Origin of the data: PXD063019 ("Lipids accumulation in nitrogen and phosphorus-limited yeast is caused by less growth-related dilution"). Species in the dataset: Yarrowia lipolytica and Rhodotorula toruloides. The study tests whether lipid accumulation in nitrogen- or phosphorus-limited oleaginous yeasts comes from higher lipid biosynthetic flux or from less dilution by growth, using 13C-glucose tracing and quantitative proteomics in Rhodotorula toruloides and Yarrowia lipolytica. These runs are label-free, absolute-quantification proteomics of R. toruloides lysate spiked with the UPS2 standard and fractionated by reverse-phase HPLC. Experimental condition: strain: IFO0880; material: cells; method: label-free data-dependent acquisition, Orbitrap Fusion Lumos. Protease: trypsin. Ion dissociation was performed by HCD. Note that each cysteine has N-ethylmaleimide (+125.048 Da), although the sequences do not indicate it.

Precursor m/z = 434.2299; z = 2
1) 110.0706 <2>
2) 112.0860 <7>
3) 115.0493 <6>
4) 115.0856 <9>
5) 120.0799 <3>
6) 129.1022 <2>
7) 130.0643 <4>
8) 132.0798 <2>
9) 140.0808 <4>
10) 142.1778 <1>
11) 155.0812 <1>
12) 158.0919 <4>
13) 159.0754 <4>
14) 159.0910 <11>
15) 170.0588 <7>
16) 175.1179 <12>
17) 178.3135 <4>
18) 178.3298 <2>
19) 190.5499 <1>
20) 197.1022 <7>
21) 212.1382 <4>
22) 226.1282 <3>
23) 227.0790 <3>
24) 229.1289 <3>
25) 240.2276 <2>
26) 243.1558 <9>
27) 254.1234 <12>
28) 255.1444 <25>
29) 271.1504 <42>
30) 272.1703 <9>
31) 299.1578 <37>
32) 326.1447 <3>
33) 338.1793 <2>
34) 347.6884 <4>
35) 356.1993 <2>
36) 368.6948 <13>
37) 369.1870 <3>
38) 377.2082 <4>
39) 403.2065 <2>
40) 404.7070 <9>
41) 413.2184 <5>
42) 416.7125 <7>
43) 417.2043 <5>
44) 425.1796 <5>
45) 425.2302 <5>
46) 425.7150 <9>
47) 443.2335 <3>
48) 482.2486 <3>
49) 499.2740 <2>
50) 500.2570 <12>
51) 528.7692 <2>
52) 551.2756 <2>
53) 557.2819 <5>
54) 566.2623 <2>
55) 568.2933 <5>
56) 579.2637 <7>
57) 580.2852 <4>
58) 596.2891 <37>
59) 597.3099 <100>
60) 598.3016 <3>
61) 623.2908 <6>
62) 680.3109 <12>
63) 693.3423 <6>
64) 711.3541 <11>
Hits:
* GGRPGGNPR	99%
Elemental formula: C34H58N16O11
Monoisotopic mass: 866.4471 Da
Mass error: -2.1 ppm
Matched intensity: 70%
Bonds covered: 7 of 8
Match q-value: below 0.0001
Observed mass: 866.445 Da
Peptide ends: one end was not made by the enzyme
Residues the ladder does not order: none
Explained peaks:
mz,ion
112.0860,immonium R-NH3
115.0493,b2
155.0812,internal-PG
158.0919,y1-NH3
175.1179,y1
243.1558,a3
254.1234,b3-NH3
255.1444,y2-NH3
271.1504,b3
272.1703,y2
299.1578,y6++
326.1447,internal-PGGN
368.6948,y7-NH3++
369.1870,y3-NH3
377.2082,y7++
425.2302,b5
425.7150,prec-NH3++
443.2335,y4
482.2486,b6
500.2570,y5
568.2933,a7
579.2637,b7-NH3
580.2852,y6-NH3
596.2891,b7
597.3099,y6
693.3423,b8